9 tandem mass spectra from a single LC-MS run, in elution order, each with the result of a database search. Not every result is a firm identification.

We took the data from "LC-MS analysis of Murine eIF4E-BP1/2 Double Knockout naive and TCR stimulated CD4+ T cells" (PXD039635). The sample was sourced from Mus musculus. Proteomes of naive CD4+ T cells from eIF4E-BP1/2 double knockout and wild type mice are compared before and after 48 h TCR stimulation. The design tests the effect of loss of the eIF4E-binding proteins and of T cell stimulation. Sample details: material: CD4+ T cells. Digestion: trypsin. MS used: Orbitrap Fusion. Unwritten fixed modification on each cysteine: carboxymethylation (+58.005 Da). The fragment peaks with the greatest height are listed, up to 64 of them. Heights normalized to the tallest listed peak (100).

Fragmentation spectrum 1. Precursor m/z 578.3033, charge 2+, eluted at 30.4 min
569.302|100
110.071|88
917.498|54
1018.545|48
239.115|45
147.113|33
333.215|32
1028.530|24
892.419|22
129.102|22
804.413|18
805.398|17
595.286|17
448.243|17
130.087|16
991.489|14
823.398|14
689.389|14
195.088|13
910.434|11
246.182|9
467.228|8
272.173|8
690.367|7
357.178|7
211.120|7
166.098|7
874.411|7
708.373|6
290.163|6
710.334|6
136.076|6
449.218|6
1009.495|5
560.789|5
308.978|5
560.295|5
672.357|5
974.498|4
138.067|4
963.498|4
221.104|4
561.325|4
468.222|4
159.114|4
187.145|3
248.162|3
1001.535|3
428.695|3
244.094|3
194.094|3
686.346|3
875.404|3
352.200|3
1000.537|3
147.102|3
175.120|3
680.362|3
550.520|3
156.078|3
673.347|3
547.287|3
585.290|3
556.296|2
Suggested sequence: HTFCHLLVK
Est. probability: 45%
Assignments: 110.071 -> imm. H, 129.102 -> y1-H2O, 130.087 -> y1-NH3, 147.113 -> y1, 211.120 -> a2, 221.104 -> b2-H2O, 239.115 -> b2, 246.182 -> y2, 569.302 -> precursor-H2O 2+, 892.419 -> b7-H2O, 910.434 -> b7, 917.498 -> y7, 991.489 -> b8-H2O, 1000.537 -> y8-H2O, 1001.535 -> y8-H2O isotope, 1009.495 -> b8, 1018.545 -> y8

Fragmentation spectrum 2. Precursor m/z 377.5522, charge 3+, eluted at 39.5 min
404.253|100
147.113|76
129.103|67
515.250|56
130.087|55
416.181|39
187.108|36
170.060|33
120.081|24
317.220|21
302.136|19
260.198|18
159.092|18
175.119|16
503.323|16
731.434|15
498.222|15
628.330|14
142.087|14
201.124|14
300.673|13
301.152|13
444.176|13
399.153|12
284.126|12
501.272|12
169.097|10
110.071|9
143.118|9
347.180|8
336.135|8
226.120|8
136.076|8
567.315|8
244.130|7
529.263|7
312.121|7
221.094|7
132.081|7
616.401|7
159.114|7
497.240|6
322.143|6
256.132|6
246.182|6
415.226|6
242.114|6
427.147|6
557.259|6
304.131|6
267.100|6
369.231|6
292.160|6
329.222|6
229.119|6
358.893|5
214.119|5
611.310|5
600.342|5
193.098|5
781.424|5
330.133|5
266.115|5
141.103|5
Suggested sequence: ELEKQVGSLK
Est. probability: 75%
Assignments: 129.103 -> y1-H2O, 130.087 -> y1-NH3, 147.113 -> y1, 226.120 -> int(VGS-H2O), 244.130 -> int(VGS), 260.198 -> y2, 329.222 -> y3-H2O, 404.253 -> y4, 503.323 -> y5, 600.342 -> a5, 611.310 -> b5-NH3, 628.330 -> b5

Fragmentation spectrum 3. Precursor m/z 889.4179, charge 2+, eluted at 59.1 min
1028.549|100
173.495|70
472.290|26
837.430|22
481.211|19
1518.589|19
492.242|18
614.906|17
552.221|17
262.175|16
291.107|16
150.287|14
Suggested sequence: ALSTDCTPSGDLSPLSR
Est. probability: 60%
Assignments: 472.290 -> y4, 1028.549 -> y10

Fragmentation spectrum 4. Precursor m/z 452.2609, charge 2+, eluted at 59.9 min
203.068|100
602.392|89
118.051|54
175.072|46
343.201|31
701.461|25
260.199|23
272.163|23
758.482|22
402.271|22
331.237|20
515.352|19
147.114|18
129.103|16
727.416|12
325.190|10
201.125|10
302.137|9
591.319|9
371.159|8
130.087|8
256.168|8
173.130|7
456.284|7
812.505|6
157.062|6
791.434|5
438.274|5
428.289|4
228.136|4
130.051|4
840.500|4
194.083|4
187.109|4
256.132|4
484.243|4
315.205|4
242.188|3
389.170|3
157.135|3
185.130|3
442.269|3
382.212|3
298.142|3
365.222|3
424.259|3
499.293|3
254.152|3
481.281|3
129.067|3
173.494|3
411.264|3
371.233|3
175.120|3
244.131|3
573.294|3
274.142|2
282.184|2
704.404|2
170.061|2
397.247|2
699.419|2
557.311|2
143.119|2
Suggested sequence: DSLEKALK
Est. probability: 35%
Assignments: 129.103 -> y1-H2O, 130.087 -> y1-NH3, 147.114 -> y1, 175.072 -> a2, 203.068 -> b2, 242.188 -> y2-H2O, 260.199 -> y2, 298.142 -> b3-H2O, 331.237 -> y3, 371.233 -> int(LEK), 442.269 -> int(LEKA), 573.294 -> b5, 701.461 -> y6

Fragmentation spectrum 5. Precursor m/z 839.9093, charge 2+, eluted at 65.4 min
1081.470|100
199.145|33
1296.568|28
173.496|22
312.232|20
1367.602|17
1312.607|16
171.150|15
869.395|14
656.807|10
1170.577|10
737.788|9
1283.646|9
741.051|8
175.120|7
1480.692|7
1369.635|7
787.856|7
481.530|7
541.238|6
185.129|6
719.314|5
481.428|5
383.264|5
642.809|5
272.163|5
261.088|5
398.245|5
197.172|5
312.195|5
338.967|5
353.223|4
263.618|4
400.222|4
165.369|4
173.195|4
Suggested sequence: VVLASQPDLECGFSR
Est. probability: 90%
Modifications: only the fixed ones
Elemental formula: C72H115N19O25S
Calculated mass: 1677.8032 Da
Assignments: 171.150 -> a2, 175.120 -> y1, 185.129 -> int(LA), 199.145 -> b2, 272.163 -> int(LAS), 312.232 -> b3, 383.264 -> b4, 400.222 -> int(LASQ), 541.238 -> y9 2+, 869.395 -> y7, 1081.470 -> y9, 1296.568 -> y11, 1367.602 -> y12, 1480.692 -> y13

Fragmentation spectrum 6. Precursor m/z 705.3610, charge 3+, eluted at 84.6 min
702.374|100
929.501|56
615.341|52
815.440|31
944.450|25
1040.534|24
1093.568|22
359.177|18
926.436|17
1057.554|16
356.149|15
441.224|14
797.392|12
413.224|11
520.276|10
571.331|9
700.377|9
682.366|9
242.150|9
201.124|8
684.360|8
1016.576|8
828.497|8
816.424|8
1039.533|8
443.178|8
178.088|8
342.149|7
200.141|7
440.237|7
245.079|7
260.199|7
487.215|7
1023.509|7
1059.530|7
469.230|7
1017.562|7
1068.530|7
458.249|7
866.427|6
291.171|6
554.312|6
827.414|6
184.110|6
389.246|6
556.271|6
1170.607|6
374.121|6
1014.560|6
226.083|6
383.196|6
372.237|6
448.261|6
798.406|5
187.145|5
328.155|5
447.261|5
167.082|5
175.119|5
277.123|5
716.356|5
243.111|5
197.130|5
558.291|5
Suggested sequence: QMVVLEDELQNISPEELK
Est. probability: 99%
Modifications: none
Elemental formula: C91H152N22O33S
Calculated mass: 2113.0613 Da
Assignments: 201.124 -> int(IS), 242.150 -> int(LQ), 243.111 -> int(QN), 245.079 -> int(ED), 260.199 -> y2, 342.149 -> b3-NH3, 356.149 -> int(PEE), 359.177 -> b3, 374.121 -> int(EDE), 389.246 -> y3, 440.237 -> b4-H2O, 441.224 -> b4-NH3, 443.178 -> int(SPEE), 458.249 -> b4, 469.230 -> int(PEEL), 520.276 -> y9-H2O 2+, 554.312 -> b5-NH3, 571.331 -> b5, 615.341 -> y5, 682.366 -> b6-H2O, 684.360 -> y6-H2O, 700.377 -> b6, 702.374 -> y6, 797.392 -> b7-H2O, 926.436 -> b8-H2O, 929.501 -> y8, 944.450 -> b8, 1039.533 -> b9-H2O, 1040.534 -> y9-NH3, 1057.554 -> y9

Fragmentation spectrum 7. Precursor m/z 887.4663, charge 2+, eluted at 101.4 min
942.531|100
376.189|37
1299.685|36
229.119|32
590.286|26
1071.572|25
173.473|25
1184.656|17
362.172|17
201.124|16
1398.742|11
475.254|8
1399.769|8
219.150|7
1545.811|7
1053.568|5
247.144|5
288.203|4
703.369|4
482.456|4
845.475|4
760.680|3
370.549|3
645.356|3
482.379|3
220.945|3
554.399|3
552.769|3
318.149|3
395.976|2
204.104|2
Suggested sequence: no confident match

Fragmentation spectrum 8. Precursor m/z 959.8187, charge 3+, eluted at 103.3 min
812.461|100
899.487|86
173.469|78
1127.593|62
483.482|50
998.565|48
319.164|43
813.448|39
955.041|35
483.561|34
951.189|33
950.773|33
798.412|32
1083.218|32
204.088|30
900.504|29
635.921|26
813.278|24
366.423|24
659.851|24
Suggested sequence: VTYMEEERNFTTEQVTAM[+15.9949]LLSKLK
Est. probability: 45%
Assignments: 998.565 -> y17 2+, 1127.593 -> y19 2+

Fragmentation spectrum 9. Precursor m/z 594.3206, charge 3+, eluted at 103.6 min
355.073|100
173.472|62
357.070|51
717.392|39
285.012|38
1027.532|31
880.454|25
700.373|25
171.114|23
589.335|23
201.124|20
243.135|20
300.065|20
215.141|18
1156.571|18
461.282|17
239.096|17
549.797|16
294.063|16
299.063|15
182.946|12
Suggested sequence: GLLELVEFYQQNSLK
Est. probability: 90%
Modifications: none
Elemental formula: C82H129N19O25
Calculated mass: 1779.9407 Da
Assignments: 171.114 -> b2, 461.282 -> y4, 589.335 -> y5, 700.373 -> y6-NH3, 717.392 -> y6, 880.454 -> y7, 1027.532 -> y8, 1156.571 -> y9